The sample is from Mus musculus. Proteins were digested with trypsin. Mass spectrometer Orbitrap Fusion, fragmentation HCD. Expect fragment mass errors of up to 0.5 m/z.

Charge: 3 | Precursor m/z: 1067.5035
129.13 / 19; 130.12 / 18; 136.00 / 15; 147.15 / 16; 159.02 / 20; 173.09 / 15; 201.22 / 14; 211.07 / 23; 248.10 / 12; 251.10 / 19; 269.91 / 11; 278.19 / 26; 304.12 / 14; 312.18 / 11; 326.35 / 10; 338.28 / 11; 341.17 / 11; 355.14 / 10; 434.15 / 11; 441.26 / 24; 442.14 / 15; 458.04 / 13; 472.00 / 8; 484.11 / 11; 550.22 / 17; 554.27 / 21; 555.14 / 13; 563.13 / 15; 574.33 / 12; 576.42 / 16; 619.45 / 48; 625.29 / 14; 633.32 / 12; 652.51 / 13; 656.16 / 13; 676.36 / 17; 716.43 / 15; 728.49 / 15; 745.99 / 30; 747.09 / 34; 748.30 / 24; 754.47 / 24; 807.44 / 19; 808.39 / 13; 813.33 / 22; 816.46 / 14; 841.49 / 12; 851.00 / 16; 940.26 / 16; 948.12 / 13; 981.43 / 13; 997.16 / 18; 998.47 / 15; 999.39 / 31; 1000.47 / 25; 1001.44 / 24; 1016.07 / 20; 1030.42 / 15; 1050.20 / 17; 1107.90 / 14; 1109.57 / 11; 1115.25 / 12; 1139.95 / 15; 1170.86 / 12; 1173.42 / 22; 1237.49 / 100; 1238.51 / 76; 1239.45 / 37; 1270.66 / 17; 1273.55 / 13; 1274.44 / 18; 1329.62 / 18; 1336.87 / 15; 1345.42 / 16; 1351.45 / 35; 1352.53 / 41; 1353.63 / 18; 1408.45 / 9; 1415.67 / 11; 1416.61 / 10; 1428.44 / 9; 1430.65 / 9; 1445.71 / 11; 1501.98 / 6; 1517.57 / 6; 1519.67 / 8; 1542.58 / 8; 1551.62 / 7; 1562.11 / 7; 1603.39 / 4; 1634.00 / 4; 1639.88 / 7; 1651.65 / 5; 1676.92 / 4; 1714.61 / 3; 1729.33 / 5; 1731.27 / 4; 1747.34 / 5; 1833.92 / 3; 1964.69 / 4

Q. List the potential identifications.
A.
1) LHSLSISSDTTADSFSSLNPEEQEALYMK (0.99)

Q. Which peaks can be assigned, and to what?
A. y10 1237.49 | y10+i 1238.51 | y10^2 619.45 | y11 1351.45 | y2 278.19 | y3 441.26 | y6 754.47 | y4 554.27 | b8-H2O 807.44 | b2 251.10 | y1-H2O 129.13 | y11^2 676.36 | y1 147.15 | b9 940.26 | imm(Y) 136.00 | y5 625.29 | b16-H2O^2 816.46 | b8-H2O+i 808.39 | b6-H2O 633.32 | b14 1415.67 | b5^2 269.91 | b3 338.28 | b6^2 326.35 | b14+i 1416.61 | y13 1551.62

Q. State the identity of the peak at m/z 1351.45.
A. Assignment for m/z 1351.45: y11, i.e. the last 11 residues (NPEEQEALYMK), charge 1+.

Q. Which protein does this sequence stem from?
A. Oxysterol-binding protein (Osbpl7, A2A716), residues 347 to 375.

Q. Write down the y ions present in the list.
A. y1, y2, y3, y4, y5, y6, y10, y11 and y13.